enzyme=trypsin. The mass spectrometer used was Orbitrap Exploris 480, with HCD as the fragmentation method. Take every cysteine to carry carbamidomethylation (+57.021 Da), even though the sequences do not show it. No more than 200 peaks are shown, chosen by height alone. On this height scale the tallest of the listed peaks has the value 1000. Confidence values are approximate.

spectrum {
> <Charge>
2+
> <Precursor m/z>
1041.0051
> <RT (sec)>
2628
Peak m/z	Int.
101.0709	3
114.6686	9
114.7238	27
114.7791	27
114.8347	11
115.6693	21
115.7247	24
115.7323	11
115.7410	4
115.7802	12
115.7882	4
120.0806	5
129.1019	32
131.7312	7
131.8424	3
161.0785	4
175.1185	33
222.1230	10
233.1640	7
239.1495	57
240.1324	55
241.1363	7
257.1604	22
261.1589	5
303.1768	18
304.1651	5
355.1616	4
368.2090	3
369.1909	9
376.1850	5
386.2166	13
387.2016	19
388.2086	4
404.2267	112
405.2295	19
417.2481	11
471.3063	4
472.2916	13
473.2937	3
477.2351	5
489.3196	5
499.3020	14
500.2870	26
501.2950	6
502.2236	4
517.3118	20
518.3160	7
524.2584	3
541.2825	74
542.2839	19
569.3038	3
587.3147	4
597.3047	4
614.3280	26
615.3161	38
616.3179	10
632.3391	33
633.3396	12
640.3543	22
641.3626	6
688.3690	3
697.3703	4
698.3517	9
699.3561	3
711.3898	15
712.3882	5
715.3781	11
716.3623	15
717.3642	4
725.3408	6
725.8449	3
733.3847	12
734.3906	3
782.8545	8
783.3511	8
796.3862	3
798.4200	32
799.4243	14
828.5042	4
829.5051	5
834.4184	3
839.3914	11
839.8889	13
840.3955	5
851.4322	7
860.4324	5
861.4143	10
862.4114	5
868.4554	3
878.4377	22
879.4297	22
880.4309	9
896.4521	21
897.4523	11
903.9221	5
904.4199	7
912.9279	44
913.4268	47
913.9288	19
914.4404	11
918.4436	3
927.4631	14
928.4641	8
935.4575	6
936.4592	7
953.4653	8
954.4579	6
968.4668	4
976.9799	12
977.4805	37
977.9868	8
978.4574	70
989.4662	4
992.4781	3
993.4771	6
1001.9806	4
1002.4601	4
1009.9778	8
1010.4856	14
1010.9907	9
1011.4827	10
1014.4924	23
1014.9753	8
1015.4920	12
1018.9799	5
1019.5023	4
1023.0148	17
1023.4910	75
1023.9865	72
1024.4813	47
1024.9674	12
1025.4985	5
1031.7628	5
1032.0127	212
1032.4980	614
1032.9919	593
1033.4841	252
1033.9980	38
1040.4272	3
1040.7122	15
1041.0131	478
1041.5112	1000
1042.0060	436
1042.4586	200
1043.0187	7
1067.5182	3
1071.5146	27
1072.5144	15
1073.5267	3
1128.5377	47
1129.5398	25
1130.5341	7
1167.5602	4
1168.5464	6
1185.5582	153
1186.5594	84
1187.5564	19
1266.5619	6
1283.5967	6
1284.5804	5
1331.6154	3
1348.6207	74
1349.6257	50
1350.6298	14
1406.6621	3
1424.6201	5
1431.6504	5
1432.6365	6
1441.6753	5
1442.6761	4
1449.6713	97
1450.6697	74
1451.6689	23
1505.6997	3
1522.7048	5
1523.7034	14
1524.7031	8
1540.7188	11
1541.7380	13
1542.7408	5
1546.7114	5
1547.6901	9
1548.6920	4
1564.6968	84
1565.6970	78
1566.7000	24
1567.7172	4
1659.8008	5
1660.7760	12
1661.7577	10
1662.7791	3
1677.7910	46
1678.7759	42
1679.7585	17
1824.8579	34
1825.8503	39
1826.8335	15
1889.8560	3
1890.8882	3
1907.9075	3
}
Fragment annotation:
  175.1185 y1
  303.1768 y2
  541.2825 y4
  640.3543 y5
  711.3898 y6
  798.4200 y7
  927.4631 y8
  1014.4924 y9
  1071.5146 y10
  1128.5377 y11
  1185.5582 y12
  1348.6207 y13
  1449.6713 y14
  725.3408 y14++
  1564.6968 y15
  782.8545 y15++
  1824.8579 y17
  912.9279 y17++
  976.9799 y18++
  257.1604 b2
  404.2267 b3
  517.3118 b4
  632.3391 b5
  733.3847 b6
  896.4521 b7
  953.4653 b8
  1010.4856 b9
  1067.5182 b10
  1283.5967 b12
  1540.7188 b15
  1677.7910 b16
  839.3914 b16++
  524.2584 y4-NH3
  1167.5602 y12-H2O
  1431.6504 y14-H2O
  1432.6365 y14-NH3
  903.9221 y17-H2O++
  904.4199 y17-NH3++
  968.4668 y18-NH3++
  239.1495 b2-H2O
  240.1324 b2-NH3
  386.2166 b3-H2O
  387.2016 b3-NH3
  499.3020 b4-H2O
  500.2870 b4-NH3
  614.3280 b5-H2O
  615.3161 b5-NH3
  715.3781 b6-H2O
  716.3623 b6-NH3
  878.4377 b7-H2O
  879.4297 b7-NH3
  935.4575 b8-H2O
  992.4781 b9-H2O
  993.4771 b9-NH3
  1266.5619 b12-NH3
  1424.6201 b14-NH3
  1522.7048 b15-H2O
  1523.7034 b15-NH3
  1660.7760 b16-NH3
  1889.8560 b18-NH3
  101.0709 a1
  489.3196 a4
  868.4554 a7
  1032.4980 p-NH3++
  233.1640 internal FI-CO
  261.1589 internal FI
  376.1850 internal FID
  477.2351 internal FIDT
  120.0806 imm F
  241.1363 b2-NH3 isotope
  388.2086 b3-NH3 isotope
  405.2295 b3 isotope
  501.2950 b4-NH3 isotope
  518.3160 b4 isotope
  542.2839 y4 isotope
  616.3179 b5-NH3 isotope
  633.3396 b5 isotope
  641.3626 y5 isotope
  712.3882 y6 isotope
  717.3642 b6-NH3 isotope
  725.8449 y14++ isotope
  734.3906 b6 isotope
  783.3511 y15++ isotope
  799.4243 y7 isotope
  839.8889 b16++ isotope
  840.3955 b16++ 2nd isotope
  880.4309 b7-NH3 isotope
  897.4523 b7 isotope
  913.4268 y17++ isotope
  913.9288 y17++ 2nd isotope
  928.4641 y8 isotope
  936.4592 b8-H2O isotope
  1011.4827 b9 isotope
  1015.4920 y9 isotope
  1032.9919 p-NH3++ isotope
  1072.5144 y10 isotope
  1073.5267 y10 2nd isotope
  1129.5398 y11 isotope
  1130.5341 y11 2nd isotope
  1186.5594 y12 isotope
  1187.5564 y12 2nd isotope
  1349.6257 y13 isotope
  1350.6298 y13 2nd isotope
  1450.6697 y14 isotope
  1451.6689 y14 2nd isotope
  1524.7031 b15-NH3 isotope
  1565.6970 y15 isotope
  1566.7000 y15 2nd isotope
  1825.8503 y17 isotope
Candidates:
1. QKFIDTYGGGSESAVHTQR, 99%
Mods: none | Error: -0.8 ppm | Matched intensity: 50% | Protein match: DNA gyrase subunit B (gyrB, A0A3E4KPK4) | Residues: 570-588 | Species: Bacteroides intestinalis | Order taken from the database: none